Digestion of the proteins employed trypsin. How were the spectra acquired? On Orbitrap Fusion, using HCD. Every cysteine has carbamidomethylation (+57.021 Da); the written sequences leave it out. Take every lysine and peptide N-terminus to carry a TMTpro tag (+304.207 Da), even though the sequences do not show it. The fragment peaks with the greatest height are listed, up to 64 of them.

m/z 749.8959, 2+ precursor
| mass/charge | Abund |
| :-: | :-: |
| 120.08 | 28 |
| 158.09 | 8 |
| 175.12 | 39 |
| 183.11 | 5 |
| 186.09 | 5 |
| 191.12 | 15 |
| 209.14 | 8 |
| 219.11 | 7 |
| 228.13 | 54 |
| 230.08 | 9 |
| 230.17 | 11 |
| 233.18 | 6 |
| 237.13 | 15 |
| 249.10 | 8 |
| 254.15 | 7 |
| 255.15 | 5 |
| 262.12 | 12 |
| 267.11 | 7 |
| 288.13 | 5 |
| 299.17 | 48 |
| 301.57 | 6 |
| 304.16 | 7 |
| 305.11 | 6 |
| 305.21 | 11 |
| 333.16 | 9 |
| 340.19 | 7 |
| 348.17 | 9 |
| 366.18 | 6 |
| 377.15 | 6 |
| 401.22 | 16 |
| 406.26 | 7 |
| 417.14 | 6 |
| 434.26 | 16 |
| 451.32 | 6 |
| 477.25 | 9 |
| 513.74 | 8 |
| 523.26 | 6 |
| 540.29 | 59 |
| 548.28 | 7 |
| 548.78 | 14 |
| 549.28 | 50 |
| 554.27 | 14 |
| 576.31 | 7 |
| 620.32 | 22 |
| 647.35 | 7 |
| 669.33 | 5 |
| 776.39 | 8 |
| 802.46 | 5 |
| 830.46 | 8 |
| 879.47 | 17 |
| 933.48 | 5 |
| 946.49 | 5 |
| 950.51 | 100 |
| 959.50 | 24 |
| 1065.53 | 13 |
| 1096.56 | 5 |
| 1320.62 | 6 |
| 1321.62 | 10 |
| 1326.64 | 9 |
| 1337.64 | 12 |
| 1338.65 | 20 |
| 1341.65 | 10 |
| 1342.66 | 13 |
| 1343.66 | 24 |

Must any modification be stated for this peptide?
No, there is none to report.

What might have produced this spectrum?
{"EDAPLEHVER": "99%"}

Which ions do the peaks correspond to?
  158.09 y1-NH3
  175.12 y1
  209.14 int HV-CO
  237.13 int HV
  249.10 int EH-H2O
  267.11 int EH
  304.16 y2
  305.21 cleaved tag
  340.19 int PLE
  348.17 int EHV-H2O
  366.18 int EHV
  406.26 a1
  434.26 b1
  477.25 int PLEH
  523.26 y4-NH3
  540.29 y4
  548.78 b7^2
  549.28 b2
  576.31 int PLEHV
  620.32 b3
  669.33 y5
  802.46 a5
  830.46 b5
  879.47 y7
  933.48 y8-NH3
  950.51 y8
  959.50 b6
  1065.53 y9
  1096.56 b7

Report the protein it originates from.
Calsenilin (Kcnip3, Q9JM47), residues 208 to 217.

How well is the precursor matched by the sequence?
The calculated m/z comes out at 749.8947, for an error of +1.6 ppm.

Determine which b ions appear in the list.
b1, b2, b3, b5, b6 and b7.